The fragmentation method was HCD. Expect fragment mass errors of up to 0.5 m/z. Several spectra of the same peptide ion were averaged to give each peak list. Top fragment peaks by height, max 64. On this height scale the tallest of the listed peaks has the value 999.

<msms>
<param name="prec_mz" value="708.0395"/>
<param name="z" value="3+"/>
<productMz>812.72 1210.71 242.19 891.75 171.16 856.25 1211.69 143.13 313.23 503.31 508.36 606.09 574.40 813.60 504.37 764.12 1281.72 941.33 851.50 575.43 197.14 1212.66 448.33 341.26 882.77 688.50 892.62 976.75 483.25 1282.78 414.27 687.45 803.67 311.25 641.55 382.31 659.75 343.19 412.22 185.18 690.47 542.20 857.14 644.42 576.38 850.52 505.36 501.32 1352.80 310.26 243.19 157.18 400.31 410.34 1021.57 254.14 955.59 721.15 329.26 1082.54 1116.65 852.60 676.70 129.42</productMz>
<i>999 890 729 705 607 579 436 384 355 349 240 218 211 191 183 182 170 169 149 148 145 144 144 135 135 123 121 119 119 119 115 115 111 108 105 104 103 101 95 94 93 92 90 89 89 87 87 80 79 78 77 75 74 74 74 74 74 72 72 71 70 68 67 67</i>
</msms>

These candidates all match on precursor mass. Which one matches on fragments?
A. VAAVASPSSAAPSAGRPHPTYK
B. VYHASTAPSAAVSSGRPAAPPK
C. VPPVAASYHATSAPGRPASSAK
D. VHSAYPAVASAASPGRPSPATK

A: VAAVASPSSAAPSAGRPHPTYK.

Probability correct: 99%
Fragment annotation:
ion	m/z
y2+	310.26
y4+	508.36
y8+	955.59
y11+	1210.71
y11++	606.09
y12+	1281.72
y12++	641.55
y13+	1352.80
y15++	764.12
y16++	812.72
y16+++	542.20
y17++	856.25
y18++	891.75
y19++	941.33
y20++	976.75
b2+	171.16
b3+	242.19
b4+	341.26
b5+	412.22
b21+++	659.75
y16-H2O++	803.67
a2+	143.13
a4+	313.23
y11+ iso1	1211.69
y12+ iso1	1282.78